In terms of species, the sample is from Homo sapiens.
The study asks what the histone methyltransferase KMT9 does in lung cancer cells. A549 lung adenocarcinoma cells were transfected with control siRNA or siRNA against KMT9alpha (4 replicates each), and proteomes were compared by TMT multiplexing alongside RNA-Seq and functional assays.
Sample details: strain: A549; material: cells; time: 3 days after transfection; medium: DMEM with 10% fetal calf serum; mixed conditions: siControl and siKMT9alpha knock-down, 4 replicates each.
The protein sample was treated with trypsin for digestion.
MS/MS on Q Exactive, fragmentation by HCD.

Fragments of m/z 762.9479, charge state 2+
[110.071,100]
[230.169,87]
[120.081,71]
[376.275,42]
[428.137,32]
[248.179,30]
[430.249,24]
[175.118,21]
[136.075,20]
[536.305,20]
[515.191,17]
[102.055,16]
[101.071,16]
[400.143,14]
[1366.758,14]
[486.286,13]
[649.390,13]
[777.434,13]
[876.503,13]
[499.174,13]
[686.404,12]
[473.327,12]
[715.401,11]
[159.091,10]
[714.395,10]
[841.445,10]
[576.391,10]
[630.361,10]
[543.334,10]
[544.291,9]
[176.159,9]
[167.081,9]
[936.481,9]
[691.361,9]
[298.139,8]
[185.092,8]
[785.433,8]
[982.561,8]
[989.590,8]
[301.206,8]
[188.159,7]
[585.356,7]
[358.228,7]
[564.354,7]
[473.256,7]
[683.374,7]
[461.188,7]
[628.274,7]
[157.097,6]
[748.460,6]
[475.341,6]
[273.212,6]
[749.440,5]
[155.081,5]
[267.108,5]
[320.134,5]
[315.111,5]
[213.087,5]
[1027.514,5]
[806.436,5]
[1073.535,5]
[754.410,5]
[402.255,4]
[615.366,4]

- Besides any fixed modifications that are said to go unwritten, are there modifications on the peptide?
  Yes. To be listed: a TMT 6/10/11-plex tag on the N-terminus, carbamidomethylation on C8 and a TMT 6/10/11-plex tag on K9.

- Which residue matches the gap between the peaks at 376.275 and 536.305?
  Taking the difference yields 160.030, in agreement with cysteine (C) with carbamidomethylation, residue mass 160.031.

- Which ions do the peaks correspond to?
  376.275: y1 +K[+229.1629] | 536.305: y2 +C[+57.0215] | 649.390: y3 +L | 748.460: y4 +V | 982.561: y6 +SF | 301.206: b1 +[+229.1629]-A | 430.249: b2 +E | 543.334: b3 +I | 630.361: b4 +S | 777.434: b5 +F | 876.503: b6 +V | 989.590: b7 +L | 273.212: a1 | 402.255: a2 | 749.440: a5 | 102.055: Imm-E | 120.081: Imm-F | 230.169: tag ion

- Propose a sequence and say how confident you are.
  [+229.1629]-AEISFVLC[+57.0215]K[+229.1629]
Certainty: 99%

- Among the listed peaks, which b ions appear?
  b1, b2, b3, b4, b5, b6 and b7.

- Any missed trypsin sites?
  Zero.

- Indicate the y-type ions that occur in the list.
  y1, y2, y3, y4 and y6.

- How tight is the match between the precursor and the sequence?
  theoretical_mz=762.9466; error=+1.6 ppm.